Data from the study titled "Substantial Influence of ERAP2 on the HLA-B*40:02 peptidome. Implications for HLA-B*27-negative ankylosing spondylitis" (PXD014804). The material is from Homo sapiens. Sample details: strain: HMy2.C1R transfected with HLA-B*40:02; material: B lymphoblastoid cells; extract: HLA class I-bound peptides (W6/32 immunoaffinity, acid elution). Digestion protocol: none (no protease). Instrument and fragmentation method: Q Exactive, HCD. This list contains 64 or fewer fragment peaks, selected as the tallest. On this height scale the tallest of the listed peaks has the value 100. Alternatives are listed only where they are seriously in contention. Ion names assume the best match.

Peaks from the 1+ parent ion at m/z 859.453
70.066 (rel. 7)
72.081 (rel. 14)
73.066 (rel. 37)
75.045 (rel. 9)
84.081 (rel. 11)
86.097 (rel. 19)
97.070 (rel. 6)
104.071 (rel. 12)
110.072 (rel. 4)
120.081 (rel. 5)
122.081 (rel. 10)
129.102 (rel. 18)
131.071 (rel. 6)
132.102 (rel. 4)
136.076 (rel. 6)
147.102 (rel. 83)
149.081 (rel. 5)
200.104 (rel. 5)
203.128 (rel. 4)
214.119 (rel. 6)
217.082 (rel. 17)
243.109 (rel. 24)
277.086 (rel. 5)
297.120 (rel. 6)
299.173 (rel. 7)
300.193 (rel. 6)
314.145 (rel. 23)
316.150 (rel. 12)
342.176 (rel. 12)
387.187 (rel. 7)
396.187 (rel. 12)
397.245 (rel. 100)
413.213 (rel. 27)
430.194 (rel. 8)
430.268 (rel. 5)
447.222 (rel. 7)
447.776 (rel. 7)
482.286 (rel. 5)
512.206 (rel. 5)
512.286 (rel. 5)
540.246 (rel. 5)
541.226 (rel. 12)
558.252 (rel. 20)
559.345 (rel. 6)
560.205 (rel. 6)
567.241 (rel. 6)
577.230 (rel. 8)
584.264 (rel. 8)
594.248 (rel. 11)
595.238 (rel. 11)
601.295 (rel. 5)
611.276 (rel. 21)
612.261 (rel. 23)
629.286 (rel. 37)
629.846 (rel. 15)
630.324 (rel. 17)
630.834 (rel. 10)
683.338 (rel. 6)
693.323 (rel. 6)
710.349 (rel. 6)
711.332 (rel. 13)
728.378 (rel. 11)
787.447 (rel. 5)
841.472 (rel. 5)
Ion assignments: 132.102 = y1, 430.268 = y4, 217.082 = b2, 316.150 = b3, 430.194 = b4, 558.252 = b5, 629.286 = b6, 540.246 = b5-H2O, 541.226 = b5-NH3, 611.276 = b6-H2O, 612.261 = b6-NH3, 710.349 = b7-H2O, 711.332 = b7-NH3, 601.295 = a6, 299.173 = int QAV, 314.145 = int NQA, 342.176 = int VNQ, 413.213 = int VNQA, 72.081 = imm V, 86.097 = imm L/I
Plausible peptides:
  SEVNQAVL - secure
Modified residues: none
Elemental formula: C36H62N10O14
Explained intensity: 34%
Bond coverage: 6 of 7
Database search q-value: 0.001
Protein match: Glucose-induced degradation protein 8 homolog (GID8, Q9NWU2)
Position in protein: 174-181
Neutral mass: 858.446 Da